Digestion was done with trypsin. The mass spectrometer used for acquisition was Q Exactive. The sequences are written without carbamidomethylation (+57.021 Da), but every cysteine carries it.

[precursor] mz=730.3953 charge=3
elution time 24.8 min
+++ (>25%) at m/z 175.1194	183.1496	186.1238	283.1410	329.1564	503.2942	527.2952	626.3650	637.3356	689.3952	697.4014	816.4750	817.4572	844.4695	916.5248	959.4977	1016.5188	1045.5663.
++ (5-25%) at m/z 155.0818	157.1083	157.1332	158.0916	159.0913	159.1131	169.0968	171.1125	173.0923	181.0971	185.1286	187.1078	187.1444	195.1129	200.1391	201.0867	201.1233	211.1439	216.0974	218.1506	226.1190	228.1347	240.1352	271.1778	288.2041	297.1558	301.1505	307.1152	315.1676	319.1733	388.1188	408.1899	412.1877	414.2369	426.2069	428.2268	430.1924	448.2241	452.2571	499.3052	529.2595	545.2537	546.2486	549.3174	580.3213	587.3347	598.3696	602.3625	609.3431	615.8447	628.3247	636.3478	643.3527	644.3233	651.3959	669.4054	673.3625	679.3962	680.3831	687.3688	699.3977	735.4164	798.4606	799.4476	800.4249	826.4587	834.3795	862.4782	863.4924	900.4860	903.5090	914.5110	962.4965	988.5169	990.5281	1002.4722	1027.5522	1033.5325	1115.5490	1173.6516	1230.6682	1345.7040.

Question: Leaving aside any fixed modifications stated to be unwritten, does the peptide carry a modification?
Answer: Yes, the peptide bears deamidation on N9.

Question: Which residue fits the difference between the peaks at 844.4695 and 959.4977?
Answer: The residue matching the gap of 115.0282 is asparagine (N) with deamidation, residue mass 115.0269.

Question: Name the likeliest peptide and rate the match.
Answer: RGDVVVAFN[Deamidated]GKEVQSVSQLR (confidence 99%)

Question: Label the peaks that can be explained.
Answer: [(175.1194, "y(1) +R"), (288.2041, "y(2) +L"), (503.2942, "y(4) +SQ"), (602.3625, "y(5) +V"), (689.3952, "y(6) +S"), (817.4572, "y(7) +Q"), (916.5248, "y(8) +V"), (1045.5663, "y(9) +E"), (1173.6516, "y(10) +K"), (587.3347, "y(10)^2+"), (615.8447, "y(11)^2+ +G"), (1345.7040, "y(12) +N[Deamidated]"), (673.3625, "y(12)^2+"), (329.1564, "b(3) +RGD"), (428.2268, "b(4) +V"), (527.2952, "b(5) +V"), (626.3650, "b(6) +V"), (697.4014, "b(7) +A"), (844.4695, "b(8) +F"), (959.4977, "b(9) +N[Deamidated]"), (1016.5188, "b(10) +G"), (637.3356, "b(12)^2+ +KE"), (157.1083, "y(1)-18"), (158.0916, "y(1)-17"), (271.1778, "y(2)-17"), (799.4476, "y(7)-18"), (800.4249, "y(7)-17"), (1027.5522, "y(9)-18"), (609.3431, "b(6)-17"), (679.3962, "b(7)-18"), (826.4587, "b(8)-18"), (628.3247, "b(12)-18^2+"), (598.3696, "a(6)"), (669.4054, "a(7)"), (816.4750, "a(8)"), (988.5169, "a(10)"), (159.1131, "internal SV-28"), (169.0968, "internal SV-18"), (171.1125, "internal VA"), (186.1238, "internal GK"), (187.1078, "internal SV"), (200.1391, "internal VQ-28"), (216.0974, "internal QS"), (228.1347, "internal VQ"), (297.1558, "internal GKE-18"), (301.1505, "internal N[Deamidated]GK"), (315.1676, "internal GKE"), (414.2369, "internal GKEV"), (430.1924, "internal N[Deamidated]GKE")]

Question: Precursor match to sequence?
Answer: The error is +1.8 ppm, given a calculated m/z of 730.3940.

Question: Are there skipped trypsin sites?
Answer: 2 altogether: after R1 and K11.

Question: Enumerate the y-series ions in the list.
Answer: y1, y2, y4, y5, y6, y7, y8, y9, y10, y11 and y12.

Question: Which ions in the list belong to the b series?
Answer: b3, b4, b5, b6, b7, b8, b9, b10 and b12.